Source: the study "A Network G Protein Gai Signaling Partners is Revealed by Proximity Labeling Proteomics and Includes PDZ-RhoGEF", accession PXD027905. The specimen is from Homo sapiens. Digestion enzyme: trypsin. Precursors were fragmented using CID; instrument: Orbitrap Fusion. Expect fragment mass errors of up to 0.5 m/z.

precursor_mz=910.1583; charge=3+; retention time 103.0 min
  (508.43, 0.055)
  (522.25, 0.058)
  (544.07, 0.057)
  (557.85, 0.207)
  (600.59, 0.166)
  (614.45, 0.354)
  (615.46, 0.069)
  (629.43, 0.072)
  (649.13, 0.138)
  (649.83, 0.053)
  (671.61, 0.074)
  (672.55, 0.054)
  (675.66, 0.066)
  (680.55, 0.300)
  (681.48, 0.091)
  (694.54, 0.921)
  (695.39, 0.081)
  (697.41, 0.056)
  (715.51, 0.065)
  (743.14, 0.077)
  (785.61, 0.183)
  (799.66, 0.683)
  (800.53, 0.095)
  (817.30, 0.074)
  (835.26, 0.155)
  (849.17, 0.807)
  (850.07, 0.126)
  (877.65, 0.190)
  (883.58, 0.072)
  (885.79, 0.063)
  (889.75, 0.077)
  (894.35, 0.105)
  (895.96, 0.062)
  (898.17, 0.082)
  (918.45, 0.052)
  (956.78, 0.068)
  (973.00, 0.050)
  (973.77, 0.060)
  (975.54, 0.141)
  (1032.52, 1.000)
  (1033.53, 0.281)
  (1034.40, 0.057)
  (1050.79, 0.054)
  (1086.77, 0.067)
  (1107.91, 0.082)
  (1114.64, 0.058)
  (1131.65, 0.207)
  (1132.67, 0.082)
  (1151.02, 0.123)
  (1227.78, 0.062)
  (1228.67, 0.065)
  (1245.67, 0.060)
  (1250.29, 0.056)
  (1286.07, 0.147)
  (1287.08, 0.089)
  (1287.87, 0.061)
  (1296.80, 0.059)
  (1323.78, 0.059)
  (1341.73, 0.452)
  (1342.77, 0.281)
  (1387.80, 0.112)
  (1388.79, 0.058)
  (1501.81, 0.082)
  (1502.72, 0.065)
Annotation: 1032.52 [y12] | 694.54 [b9++] | 849.17 [b12++] | 799.66 [b11++] | 1341.73 [y15] | 614.45 [b8++] | 1033.53 [y12 13C] | 1342.77 [y15 13C] | 1131.65 [y13] | 877.65 [b13++] | 975.54 [y11] | 1387.80 [b9] | 1501.81 [y16] | 1132.67 [y13 13C] | 1107.91 [b19++] | 671.61 [y15++] | 817.30 [y9] | 883.58 [b5] | 629.43 [y7] | 956.78 [b15++] | 1502.72 [y16 13C] | 715.51 [b3] | 1227.78 [b8] | 1323.78 [y15-H2O] | 1388.79 [b9 13C] | 1114.64 [b7] | 1050.79 [b17++] | 918.45 [y10]
Match: [+229.1629]-AGK[+229.1629]PAC[+57.0215]ALC[+57.0215]PLVGGTSTGGPATAR, firm
Modifications: a TMT 6/10/11-plex tag on the N-terminus, a TMT 6/10/11-plex tag on K3, carbamidomethylation on C6 and carbamidomethylation on C9; Chemical formula: C110[13C]8H200N32[15N]2O35S2; Intensity explained: 66%; Backbone bonds with an ion: 12 of 23; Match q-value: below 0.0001; Species: Homo sapiens; Residues whose order the peaks leave open: A1-K3, P4-A5, C6-A7, P10-L11, S16-T17, P20-R24